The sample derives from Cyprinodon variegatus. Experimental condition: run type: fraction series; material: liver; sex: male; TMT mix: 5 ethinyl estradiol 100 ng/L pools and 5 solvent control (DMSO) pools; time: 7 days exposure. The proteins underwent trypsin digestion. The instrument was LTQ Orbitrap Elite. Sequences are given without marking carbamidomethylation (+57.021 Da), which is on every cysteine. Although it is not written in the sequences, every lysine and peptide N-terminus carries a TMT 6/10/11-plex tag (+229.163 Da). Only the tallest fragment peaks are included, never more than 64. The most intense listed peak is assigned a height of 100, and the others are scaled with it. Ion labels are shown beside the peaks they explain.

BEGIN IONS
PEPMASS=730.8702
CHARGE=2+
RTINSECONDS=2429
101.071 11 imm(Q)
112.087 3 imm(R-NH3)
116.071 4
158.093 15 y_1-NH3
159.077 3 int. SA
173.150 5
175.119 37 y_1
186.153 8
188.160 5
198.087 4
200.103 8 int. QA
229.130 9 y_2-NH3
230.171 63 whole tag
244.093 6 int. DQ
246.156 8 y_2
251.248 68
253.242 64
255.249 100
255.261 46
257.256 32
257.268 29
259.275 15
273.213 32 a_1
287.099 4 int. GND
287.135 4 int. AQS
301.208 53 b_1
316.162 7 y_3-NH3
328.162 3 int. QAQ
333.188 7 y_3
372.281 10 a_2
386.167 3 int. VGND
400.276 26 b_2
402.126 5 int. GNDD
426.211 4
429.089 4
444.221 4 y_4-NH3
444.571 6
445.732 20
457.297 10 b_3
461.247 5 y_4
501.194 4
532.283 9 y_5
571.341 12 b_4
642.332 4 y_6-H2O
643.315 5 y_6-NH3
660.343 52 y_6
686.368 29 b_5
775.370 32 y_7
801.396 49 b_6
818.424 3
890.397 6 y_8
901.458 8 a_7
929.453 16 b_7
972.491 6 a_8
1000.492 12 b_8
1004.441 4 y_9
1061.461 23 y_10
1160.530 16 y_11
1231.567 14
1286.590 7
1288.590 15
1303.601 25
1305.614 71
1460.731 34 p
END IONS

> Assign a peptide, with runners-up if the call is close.
AVGNDDQAQSAR, probability 99%

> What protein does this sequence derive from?
Apolipoprotein A-II (A0A3Q2DAA4), residues 94 to 105.

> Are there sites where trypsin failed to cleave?
None present.

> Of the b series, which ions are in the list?
b1, b2, b3, b4, b5, b6, b7 and b8.

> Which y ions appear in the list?
y1, y2, y3, y4, y5, y6, y7, y8, y9, y10 and y11.